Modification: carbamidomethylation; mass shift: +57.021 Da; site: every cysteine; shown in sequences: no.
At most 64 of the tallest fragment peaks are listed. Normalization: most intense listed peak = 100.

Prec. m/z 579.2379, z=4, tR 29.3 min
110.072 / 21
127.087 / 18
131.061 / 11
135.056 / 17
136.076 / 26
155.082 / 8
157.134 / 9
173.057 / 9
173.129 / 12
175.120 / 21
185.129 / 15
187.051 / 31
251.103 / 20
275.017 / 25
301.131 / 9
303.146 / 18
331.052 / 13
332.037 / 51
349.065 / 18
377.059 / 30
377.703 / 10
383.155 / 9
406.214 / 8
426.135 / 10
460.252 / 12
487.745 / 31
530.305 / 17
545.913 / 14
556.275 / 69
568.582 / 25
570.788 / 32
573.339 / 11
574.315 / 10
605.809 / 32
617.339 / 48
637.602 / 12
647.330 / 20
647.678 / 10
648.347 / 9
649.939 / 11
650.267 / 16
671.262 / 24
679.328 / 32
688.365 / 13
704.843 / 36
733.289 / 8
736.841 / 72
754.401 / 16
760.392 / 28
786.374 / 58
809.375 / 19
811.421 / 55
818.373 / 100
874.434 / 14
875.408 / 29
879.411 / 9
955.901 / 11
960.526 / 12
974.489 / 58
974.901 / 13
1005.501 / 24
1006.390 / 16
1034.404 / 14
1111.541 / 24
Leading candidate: WCDGCYDM(+15.99)VHYGHSNQLR
Estimated probability: 99%
Modifications: oxidation on M8 | Calculated mass: 2312.9150 Da | Error: +3.2 ppm | Cleavages seen: 11 of 17 | Source protein: Ethanolamine-phosphate cytidylyltransferase (PCYT2, Q99447) | Location: 26-43 | Observed mass: 2312.922 Da | Order not fixed by the main ion series: W1-C5, N15-L17
Matched peaks: 110.072 = imm H | 136.076 = imm Y | 173.057 = int(DG) | 175.120 = y_1 | 301.131 = int(HY) | 377.703 = y_6++ | 406.214 = y_7++ | 426.135 = int(YDM(+15.99)) | 487.745 = y_8++ | 530.305 = y_4 | 545.913 = y_13+++ | 556.275 = y_9++ | 605.809 = y_10++ | 617.339 = y_5 | 647.330 = y_11-CH4SO++ | 679.328 = y_11++ | 704.843 = y_12-CH4SO++ | 736.841 = y_12++ | 754.401 = y_6 | 786.374 = y_13-CH4SO++ | 809.375 = y_13-H2O++ | 811.421 = y_7 | 818.373 = y_13++ | 974.489 = y_8 | 1111.541 = y_9

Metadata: Species sampled: Homo sapiens. The technique used to fragment the peptides was HCD.